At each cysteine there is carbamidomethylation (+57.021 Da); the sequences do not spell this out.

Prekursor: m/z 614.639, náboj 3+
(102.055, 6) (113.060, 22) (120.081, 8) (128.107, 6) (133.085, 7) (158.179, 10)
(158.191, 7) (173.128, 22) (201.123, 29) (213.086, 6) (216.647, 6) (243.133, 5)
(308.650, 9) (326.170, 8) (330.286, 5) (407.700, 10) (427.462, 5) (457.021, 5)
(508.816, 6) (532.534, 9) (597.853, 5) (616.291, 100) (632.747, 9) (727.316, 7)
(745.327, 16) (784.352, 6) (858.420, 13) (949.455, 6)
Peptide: VTPDIEESLLEPENEK [0.90]
Modified residues: none
Calculated mass: 1840.8942 Da
Bonds covered: 3 of 15
Organism: Homo sapiens
Order not fixed by the main ion series: V1-T2, P3-L9, L10-E11, P12-K16
Peak annotations: 102.055 [E immonium]; 173.128 [a2]; 201.123 [b2]; 213.086 [PD internal]; 243.133 [IE internal]; 308.650 [y5^2]; 326.170 [PDI internal]; 616.291 [y5]; 858.420 [y7]

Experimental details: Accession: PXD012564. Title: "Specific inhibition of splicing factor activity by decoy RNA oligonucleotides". The sample was taken from Homo sapiens. Experimental condition: strain: HEK293; material: nuclear extract; extract: biotinylated RNA oligonucleotide pull-down. Digestion enzyme: trypsin. Acquisition instrument: Q Exactive. These are deconvoluted peaks, so an ion of higher charge, the precursor included, can appear at its 1+ m/z.